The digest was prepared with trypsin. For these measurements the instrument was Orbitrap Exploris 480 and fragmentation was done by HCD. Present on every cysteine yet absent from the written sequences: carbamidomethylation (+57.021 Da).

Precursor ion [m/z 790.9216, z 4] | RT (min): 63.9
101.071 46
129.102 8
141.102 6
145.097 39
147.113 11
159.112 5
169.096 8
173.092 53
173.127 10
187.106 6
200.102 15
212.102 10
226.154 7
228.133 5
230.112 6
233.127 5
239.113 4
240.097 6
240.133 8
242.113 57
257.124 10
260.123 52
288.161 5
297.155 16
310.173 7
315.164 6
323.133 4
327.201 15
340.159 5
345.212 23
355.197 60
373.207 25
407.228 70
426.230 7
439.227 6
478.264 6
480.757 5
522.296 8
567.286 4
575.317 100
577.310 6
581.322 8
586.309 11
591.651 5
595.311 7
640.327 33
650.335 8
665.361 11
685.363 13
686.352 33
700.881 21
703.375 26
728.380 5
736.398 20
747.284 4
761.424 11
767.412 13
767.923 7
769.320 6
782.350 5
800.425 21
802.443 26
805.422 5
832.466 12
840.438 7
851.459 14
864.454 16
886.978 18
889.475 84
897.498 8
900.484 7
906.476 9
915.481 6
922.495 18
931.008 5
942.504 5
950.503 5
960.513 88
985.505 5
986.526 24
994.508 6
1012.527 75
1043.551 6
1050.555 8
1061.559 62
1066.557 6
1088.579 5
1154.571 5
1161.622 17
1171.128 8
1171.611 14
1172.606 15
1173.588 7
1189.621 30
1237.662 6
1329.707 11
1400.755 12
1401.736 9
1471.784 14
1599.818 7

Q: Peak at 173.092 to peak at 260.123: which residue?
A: Here the gap is 87.031, a match for serine (S) with its residue mass of 87.032.

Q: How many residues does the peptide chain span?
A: The peptide is 31 residues long.

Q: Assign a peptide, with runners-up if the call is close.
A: TASIPAEKVDPKPAQPAAAQQTASVQPAPYK
Probability correct: 99%

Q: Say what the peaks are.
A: 101.071 (immonium Q); 129.102 (y1-H2O); 141.102 (PA-CO internal); 145.097 (a2); 147.113 (y1); 159.112 (SV-CO internal); 169.096 (PA internal); 173.092 (b2); 187.106 (SV internal); 200.102 (AQ internal); 212.102 (QT-H2O internal); 226.154 (PK internal); 228.133 (VQ internal); 230.112 (QT internal); 240.133 (PAA internal); 242.113 (b3-H2O); 257.124 (QQ internal); 260.123 (b3); 288.161 (y5^2); 297.155 (PAQ internal); 310.173 (y2); 315.164 (SVQ internal); 345.212 (a4); 355.197 (b4-H2O); 373.207 (b4); 407.228 (y3); 426.230 (PAEK internal); 439.227 (PAAAQ internal); 478.264 (y4); 480.757 (y9^2); 567.286 (PAAAQQ internal); 575.317 (y5); 586.309 (y11-H2O^2); 591.651 (b18^3); 595.311 (y11^2); 640.327 (PAEKVD internal); 650.335 (y12-H2O^2); 686.352 (y6-NH3); 703.375 (y6); 767.412 (b15^2); 802.443 (y7); 805.422 (y16-H2O^2); 851.459 (b17^2); 886.978 (b18^2); 889.475 (y8); 897.498 (b9); 922.495 (b19^2); 942.504 (y9-H2O); 960.513 (y9); 986.526 (b20^2); 994.508 (b10-H2O); 1012.527 (b10); 1043.551 (y10-H2O); 1050.555 (b21^2); 1061.559 (y10); 1066.557 (y21-NH3^2); 1171.611 (y11-H2O); 1172.606 (y11-H2O iso1); 1189.621 (y11)

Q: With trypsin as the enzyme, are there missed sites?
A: 1; cleavage was missed after K8.